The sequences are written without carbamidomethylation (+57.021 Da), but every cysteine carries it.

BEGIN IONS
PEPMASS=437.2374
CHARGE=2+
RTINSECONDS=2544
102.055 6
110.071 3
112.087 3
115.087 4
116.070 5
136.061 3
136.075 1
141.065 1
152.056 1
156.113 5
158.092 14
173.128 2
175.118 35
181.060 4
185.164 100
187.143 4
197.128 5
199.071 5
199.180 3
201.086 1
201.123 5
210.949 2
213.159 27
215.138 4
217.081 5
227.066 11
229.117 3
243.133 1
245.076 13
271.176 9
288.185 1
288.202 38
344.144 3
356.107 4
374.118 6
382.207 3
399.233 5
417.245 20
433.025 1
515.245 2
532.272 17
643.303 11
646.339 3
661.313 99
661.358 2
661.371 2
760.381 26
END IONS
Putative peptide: LVEDELR, firm, 99%
Mods: none; Chemical formula: C37H64N10O14; Precursor mass error: -0.1 ppm; Intensity explained: 88%; Bond coverage: 6 of 6; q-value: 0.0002; Protein: Major antigen (Bma-lfi-1.2, A0A4E9EQ38); Location: 1117-1123; Organism: Brugia malayi; Neutral mass: 872.460 Da; Residues the ladder does not order: none
Peak annotations:
ion	m/z
y1	175.118
y2	288.202
y3	417.245
y4	532.272
y5	661.313
y6	760.381
b2	213.159
y1-17	158.092
y2-17	271.176
y3-18	399.233
y4-17	515.245
y5-18	643.303
a2	185.164
internal VE-28	201.123
internal EL-28	215.138
internal ED-28	217.081
internal ED-18	227.066
internal VE	229.117
internal EL	243.133
internal ED	245.076
internal VED	344.144
internal EDE-18	356.107
internal EDE	374.118
imm E	102.055
imm R-17	112.087

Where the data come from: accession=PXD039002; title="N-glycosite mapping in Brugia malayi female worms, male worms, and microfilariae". Sample species: Brugia malayi. The sample: material: whole worms; time: adult female; treatment: PNGase F deglycosylation in 18O water; extract: total tryptic peptides (no enrichment). Enzymatic digestion was performed using trypsin. The instrument was Q Exactive, and the fragmentation method was HCD.